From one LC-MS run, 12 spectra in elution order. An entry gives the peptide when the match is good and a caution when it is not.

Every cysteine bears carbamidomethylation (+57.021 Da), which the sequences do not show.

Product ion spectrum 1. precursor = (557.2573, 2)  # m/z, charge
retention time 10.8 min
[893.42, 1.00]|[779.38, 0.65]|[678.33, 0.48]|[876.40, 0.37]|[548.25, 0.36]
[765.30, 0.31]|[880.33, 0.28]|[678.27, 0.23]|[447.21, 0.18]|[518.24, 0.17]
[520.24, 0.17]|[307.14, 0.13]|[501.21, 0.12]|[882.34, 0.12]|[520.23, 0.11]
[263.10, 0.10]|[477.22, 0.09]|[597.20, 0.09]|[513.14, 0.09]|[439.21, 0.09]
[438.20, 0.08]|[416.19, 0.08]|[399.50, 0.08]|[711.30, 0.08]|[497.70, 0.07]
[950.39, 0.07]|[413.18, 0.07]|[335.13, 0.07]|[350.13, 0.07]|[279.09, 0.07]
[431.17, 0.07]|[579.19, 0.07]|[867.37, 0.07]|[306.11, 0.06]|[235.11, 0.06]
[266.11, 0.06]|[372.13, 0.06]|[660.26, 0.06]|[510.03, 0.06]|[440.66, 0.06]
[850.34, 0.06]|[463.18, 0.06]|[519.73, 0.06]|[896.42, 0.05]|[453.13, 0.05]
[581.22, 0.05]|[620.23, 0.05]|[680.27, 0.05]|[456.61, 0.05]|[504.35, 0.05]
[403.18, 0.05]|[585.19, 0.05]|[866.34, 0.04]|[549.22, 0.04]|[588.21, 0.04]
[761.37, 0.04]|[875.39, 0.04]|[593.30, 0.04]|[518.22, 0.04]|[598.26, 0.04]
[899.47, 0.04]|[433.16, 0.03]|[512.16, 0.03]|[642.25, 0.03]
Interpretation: GYNTSDEVTK
Probability correct: 90%
Calculated monoisotopic mass: 1112.4986 Da
Error: +1.3 ppm
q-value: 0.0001
Neutral mass: 1112.500 Da
Assignments: 678.33 (y6), 779.38 (y7), 893.42 (y8), 447.21 (y8++), 335.13 (b3), 866.34 (b8), 761.37 (y7-H2O), 876.40 (y8-NH3), 438.20 (y8-H2O++), 519.73 (y9-H2O++), 520.23 (y9-NH3++), 620.23 (b6-H2O), 950.39 (b9-NH3), 307.14 (a3), 548.25 (parent-H2O++)
Probably mixed in: SFDSCPNCK, 2+, precursor 557.72. Ions: 235.11 (b2), 518.24 (y4), 678.27 (y5), 765.30 (y6), 880.33 (y7)

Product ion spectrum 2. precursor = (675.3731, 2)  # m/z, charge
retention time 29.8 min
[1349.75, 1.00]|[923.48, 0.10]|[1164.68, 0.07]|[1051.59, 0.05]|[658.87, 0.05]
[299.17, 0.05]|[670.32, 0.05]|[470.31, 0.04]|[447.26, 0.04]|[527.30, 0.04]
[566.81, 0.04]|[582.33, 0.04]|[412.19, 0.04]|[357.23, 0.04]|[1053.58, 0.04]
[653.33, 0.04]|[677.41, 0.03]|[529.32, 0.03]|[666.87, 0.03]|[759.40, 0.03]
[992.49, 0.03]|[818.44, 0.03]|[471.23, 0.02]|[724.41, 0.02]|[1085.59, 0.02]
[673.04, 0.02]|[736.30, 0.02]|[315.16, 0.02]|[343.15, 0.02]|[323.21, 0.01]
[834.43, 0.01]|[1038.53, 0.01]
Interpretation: NAIKAEYLTAGAK
Probability correct: 90%
Calculated monoisotopic mass: 1348.7351 Da
Error: -2.5 ppm
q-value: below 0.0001
Neutral mass: 1348.732 Da
Assignments: 447.26 (y5), 923.48 (y9), 1051.59 (y10), 1164.68 (y11), 299.17 (b3), 566.81 (b11++), 834.43 (y8-H2O), 666.87 (parent-NH3++), 1349.75 (parent)

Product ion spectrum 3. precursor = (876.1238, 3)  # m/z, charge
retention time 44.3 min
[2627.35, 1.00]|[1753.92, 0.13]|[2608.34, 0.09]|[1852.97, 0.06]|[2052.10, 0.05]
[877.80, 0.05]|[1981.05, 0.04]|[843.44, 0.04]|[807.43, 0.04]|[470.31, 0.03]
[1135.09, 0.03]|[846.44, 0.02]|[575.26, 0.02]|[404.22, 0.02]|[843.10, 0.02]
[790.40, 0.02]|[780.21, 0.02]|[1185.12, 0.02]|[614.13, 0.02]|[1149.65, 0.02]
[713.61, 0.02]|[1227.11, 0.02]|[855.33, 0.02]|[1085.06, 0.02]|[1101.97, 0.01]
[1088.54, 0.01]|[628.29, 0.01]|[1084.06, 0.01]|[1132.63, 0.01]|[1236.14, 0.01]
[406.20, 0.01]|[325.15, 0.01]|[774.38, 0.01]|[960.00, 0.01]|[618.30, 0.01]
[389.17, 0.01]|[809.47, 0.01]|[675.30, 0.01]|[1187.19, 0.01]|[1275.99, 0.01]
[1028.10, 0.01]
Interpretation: VGTTTDAQGNYEIKNVKPGTYTIR
Probability correct: 90%
Calculated monoisotopic mass: 2625.3398 Da
Error: +3.7 ppm
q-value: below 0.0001
Neutral mass: 2625.350 Da
Assignments: 807.43 (y7), 404.22 (y7++), 1852.97 (y16), 1981.05 (y17), 2052.10 (y18), 1084.06 (y19++), 1185.12 (y21++), 843.10 (y23+++), 575.26 (b6), 774.38 (b8), 790.40 (y7-NH3), 1227.11 (y22-NH3++), 628.29 (b7-H2O), 843.44 (y23+++ isotope)

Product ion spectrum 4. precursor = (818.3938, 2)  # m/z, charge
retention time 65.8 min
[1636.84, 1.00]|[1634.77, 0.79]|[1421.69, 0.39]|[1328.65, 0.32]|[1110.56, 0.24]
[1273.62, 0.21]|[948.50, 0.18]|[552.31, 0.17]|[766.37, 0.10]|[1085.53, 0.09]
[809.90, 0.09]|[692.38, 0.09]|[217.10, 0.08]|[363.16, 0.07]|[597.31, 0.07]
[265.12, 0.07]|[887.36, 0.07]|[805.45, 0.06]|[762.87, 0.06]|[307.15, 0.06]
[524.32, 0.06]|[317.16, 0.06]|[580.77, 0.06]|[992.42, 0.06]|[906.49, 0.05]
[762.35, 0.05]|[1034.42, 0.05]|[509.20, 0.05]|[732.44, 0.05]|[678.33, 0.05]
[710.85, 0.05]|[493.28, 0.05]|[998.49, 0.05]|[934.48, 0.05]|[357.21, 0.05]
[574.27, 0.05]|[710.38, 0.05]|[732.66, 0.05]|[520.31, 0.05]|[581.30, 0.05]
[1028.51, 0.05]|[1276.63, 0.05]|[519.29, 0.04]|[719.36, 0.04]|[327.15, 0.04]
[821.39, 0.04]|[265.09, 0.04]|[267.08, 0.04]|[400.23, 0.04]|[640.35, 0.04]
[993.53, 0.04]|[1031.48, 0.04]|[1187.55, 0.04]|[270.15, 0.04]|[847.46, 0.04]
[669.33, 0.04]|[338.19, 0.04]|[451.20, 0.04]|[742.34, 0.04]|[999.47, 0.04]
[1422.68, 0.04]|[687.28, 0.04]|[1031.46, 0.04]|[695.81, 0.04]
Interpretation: NTFYYTNYFFKK
Probability correct: 90%
Calculated monoisotopic mass: 1634.7769 Da
Error: -2.4 ppm
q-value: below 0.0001
Neutral mass: 1634.773 Da
Assignments: 1110.56 (y8), 1273.62 (y9), 710.85 (y10++), 363.16 (b3), 552.31 (y4-NH3), 509.20 (b4-NH3), 887.36 (b7-NH3)

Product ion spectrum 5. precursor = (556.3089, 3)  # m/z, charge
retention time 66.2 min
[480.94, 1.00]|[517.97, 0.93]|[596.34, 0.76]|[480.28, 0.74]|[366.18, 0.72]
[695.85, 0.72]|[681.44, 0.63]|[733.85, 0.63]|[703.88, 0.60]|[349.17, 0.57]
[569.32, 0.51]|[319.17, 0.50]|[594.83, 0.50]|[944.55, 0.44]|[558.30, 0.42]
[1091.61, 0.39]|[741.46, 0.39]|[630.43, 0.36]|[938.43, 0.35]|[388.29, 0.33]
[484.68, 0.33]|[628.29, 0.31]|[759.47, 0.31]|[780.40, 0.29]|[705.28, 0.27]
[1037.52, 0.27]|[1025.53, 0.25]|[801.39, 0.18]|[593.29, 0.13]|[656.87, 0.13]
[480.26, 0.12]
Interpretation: DLHLPFGQEELIKK
Probability correct: 99%
Calculated monoisotopic mass: 1665.9090 Da
Error: -2.5 ppm
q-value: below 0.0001
Neutral mass: 1665.905 Da
Assignments: 388.29 (y3), 759.47 (y6), 944.55 (y8), 1091.61 (y9), 594.83 (y10++), 480.28 (y12+++), 366.18 (b3), 780.40 (b7), 1037.52 (b9), 741.46 (y6-H2O), 558.30 (b5-H2O)

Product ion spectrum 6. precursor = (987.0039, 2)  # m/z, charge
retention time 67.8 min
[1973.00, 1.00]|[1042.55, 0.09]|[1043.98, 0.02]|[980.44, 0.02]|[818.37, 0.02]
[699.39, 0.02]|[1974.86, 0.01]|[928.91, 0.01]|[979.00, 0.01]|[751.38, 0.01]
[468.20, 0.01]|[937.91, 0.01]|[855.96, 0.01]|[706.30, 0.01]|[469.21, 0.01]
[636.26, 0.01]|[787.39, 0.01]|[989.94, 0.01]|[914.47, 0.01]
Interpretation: DFAQNELLPGVIERDEK
Probability correct: 90%
Calculated monoisotopic mass: 1971.9902 Da
Error: +1.6 ppm
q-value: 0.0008
Neutral mass: 1971.993 Da
Assignments: 1042.55 (y9), 699.39 (y12++), 855.96 (y15++), 818.37 (b7), 1973.00 (parent)

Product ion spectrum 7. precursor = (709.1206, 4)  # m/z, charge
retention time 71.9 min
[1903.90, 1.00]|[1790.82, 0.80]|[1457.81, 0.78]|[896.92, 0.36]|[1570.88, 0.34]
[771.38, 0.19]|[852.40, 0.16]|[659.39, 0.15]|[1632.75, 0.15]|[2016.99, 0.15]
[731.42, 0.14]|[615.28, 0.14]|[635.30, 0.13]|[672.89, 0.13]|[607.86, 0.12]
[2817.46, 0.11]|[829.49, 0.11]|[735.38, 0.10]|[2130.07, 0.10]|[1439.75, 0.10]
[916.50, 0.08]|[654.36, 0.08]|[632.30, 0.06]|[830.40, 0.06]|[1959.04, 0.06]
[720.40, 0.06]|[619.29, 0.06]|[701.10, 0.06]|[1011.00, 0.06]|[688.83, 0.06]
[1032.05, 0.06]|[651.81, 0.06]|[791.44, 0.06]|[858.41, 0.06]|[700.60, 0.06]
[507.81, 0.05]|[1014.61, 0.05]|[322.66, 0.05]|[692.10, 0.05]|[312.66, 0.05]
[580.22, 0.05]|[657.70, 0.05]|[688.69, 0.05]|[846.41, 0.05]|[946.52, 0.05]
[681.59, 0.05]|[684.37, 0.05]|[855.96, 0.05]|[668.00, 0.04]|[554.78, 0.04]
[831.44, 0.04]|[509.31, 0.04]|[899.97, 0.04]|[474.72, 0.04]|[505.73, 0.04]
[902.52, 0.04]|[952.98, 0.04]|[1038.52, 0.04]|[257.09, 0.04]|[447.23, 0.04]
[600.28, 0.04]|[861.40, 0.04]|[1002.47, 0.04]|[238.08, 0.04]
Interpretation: GGDLRNGTSSGNFLNELSGKVAGVNITR
Probability correct: 90%
Calculated monoisotopic mass: 2832.4478 Da
Error: +1.9 ppm
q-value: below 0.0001
Neutral mass: 2832.453 Da
Assignments: 659.39 (y6), 829.49 (y8), 1014.61 (y10), 507.81 (y10++), 607.86 (y12++), 1457.81 (y14), 1570.88 (y15), 916.50 (y17++), 1032.05 (y20++), 771.38 (b8), 858.41 (b9), 1002.47 (b11), 632.30 (b13++), 688.83 (b14++), 720.40 (y14-H2O++), 1959.04 (y19-NH3)

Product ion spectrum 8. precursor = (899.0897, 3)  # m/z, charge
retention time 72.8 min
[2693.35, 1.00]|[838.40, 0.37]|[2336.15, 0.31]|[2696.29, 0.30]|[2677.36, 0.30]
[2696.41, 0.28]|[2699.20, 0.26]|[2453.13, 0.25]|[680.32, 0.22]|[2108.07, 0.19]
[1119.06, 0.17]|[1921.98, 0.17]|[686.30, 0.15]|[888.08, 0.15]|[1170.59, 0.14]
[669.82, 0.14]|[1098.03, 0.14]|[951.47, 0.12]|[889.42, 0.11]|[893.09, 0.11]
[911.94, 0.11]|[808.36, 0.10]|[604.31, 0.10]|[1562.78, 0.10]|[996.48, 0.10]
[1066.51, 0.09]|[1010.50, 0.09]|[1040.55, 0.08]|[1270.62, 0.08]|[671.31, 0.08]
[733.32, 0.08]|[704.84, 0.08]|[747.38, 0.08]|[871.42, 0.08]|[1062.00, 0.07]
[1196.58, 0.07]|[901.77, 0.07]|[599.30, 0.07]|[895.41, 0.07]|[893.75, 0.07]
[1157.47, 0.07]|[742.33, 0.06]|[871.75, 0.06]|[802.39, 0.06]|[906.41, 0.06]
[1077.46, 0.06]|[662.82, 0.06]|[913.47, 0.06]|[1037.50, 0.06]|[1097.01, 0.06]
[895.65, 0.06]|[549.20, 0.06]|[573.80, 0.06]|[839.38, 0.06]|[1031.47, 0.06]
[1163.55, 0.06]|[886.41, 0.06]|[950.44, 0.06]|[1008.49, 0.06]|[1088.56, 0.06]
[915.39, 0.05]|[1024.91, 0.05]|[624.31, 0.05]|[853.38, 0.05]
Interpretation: EIEMTTQHLINDGFDIGTGTDPYK
Probability correct: 90%
Calculated monoisotopic mass: 2694.2483 Da
Error: -0.4 ppm
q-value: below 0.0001
Neutral mass: 2694.247 Da
Assignments: 680.32 (y6), 838.40 (y8), 951.47 (y9), 1066.51 (y10), 1097.01 (y20++), 2453.13 (y22), 1196.58 (b10), 1008.49 (b18++), 1037.50 (y19-H2O++), 733.32 (b13-NH3++), 893.09 (parent-H2O+++)
Probably mixed in: ANGLTQWVGIKDAPQNQSLYADFR, 3+, precursor 898.12. Ions: 671.31 (y5), 871.42 (y7), 1040.55 (b10), 1921.98 (y17)

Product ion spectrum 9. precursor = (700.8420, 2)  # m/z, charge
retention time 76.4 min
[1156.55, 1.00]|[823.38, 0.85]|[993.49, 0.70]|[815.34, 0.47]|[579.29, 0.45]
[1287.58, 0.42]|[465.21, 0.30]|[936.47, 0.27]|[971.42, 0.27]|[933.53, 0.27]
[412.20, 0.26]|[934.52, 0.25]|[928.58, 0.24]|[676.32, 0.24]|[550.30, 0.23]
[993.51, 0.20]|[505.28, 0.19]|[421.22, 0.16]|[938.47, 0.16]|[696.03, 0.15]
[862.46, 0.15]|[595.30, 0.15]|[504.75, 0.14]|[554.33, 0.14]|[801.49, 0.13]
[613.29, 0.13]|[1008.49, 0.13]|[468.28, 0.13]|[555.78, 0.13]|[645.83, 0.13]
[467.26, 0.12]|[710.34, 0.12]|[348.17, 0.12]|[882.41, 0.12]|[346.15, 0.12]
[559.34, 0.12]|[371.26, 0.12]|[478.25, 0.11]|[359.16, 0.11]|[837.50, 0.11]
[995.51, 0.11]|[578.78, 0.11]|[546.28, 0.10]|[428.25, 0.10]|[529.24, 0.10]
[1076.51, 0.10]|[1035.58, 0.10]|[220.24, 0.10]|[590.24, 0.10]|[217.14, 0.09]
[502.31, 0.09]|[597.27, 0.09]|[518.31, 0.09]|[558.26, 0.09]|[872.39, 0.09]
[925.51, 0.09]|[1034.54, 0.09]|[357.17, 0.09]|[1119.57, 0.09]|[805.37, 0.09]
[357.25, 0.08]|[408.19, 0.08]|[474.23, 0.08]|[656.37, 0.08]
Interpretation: LMYGLFDLDEGK
Probability correct: 99%
Calculated monoisotopic mass: 1399.6694 Da
Error: +0.1 ppm
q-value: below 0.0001
Neutral mass: 1399.669 Da
Assignments: 676.32 (y6), 823.38 (y7), 412.20 (y7++), 936.47 (y8), 993.49 (y9), 1156.55 (y10), 578.78 (y10++), 1287.58 (y11), 408.19 (b3), 465.21 (b4), 805.37 (y7-H2O), 217.14 (a2)

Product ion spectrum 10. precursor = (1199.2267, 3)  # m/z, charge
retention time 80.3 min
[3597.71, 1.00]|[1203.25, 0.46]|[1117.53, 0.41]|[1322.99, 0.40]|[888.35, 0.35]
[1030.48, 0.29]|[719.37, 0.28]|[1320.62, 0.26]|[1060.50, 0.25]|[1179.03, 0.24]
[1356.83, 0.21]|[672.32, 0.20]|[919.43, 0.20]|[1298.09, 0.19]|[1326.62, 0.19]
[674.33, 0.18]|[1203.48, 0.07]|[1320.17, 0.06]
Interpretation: ETQELAVMVDTFRPLMVTEEAM[Oxidation]GLDDGQYYK
Probability correct: 40%
Not ruled out: ETQELAVMVDTFRPLM[Oxidation]VTEEAMGLDDGQYYK (20%)
Neutral mass: 3594.658 Da
Assignments (top candidate): 672.32 (b6), 1298.09 (b23++)

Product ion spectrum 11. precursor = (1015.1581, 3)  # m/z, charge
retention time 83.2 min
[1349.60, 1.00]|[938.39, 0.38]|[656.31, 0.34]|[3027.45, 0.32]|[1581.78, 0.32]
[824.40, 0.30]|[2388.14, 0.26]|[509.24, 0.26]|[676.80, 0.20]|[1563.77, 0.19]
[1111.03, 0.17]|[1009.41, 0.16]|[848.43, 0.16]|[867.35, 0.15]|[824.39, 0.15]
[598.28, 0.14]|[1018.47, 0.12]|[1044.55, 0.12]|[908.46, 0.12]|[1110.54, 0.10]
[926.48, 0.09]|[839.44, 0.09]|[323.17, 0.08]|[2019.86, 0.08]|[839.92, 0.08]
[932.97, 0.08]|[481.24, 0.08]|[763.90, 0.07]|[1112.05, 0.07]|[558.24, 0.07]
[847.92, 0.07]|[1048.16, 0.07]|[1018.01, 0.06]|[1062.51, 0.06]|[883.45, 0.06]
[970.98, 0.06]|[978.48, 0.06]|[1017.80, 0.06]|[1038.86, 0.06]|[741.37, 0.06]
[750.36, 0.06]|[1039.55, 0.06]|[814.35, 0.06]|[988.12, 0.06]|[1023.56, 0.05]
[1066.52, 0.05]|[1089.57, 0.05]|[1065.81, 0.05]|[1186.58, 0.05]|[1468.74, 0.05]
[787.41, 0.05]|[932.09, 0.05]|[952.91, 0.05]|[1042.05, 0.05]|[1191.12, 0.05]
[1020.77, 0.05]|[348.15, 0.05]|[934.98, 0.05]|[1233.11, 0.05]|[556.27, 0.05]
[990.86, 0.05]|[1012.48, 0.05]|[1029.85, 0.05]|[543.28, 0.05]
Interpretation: VFDFFPAPGQFINTLPAATAADTDETMR
Probability correct: 90%
Calculated monoisotopic mass: 3042.4433 Da
Error: +3.0 ppm
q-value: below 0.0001
Neutral mass: 3042.452 Da
Assignments: 867.35 (y7), 938.39 (y8), 1009.41 (y9), 1349.60 (y13), 1110.54 (y21++), 2388.14 (y23), 509.24 (b4), 656.31 (b5), 824.40 (b7), 978.48 (b9), 1581.78 (b14), 1563.77 (b14-H2O), 481.24 (a4), 323.17 (internal PAPG)

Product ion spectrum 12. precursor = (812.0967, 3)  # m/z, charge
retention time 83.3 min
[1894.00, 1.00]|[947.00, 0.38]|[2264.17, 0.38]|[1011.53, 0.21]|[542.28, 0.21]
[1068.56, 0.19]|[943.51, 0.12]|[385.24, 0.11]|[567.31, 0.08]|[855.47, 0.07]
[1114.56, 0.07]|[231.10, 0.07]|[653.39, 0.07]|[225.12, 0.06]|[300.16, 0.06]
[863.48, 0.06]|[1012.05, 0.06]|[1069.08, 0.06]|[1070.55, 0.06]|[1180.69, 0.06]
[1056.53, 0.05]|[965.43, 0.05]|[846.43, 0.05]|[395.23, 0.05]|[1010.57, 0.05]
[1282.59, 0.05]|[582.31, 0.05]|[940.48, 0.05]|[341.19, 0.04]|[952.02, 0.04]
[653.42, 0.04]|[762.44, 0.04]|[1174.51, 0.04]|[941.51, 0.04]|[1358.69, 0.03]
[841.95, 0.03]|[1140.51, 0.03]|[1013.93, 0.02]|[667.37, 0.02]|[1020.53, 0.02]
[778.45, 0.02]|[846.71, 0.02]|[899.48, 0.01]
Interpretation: AVELEPLVVEELGDYGKELFGK
Probability correct: 90%
Calculated monoisotopic mass: 2433.2679 Da
Error: +0.1 ppm
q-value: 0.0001
Neutral mass: 2433.268 Da
Assignments: 778.45 (y7), 941.51 (y8), 1056.53 (y9), 947.00 (y17++), 1011.53 (y18++), 2264.17 (y20), 300.16 (b3), 542.28 (b5), 395.23 (b4-H2O), 667.37 (internal PLVVEE)

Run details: In terms of species, the sample is from Flavobacterium johnsoniae. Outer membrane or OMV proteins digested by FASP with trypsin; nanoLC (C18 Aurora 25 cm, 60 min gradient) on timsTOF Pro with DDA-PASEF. The protease used was trypsin. Acquisition was done on timsTOF Pro.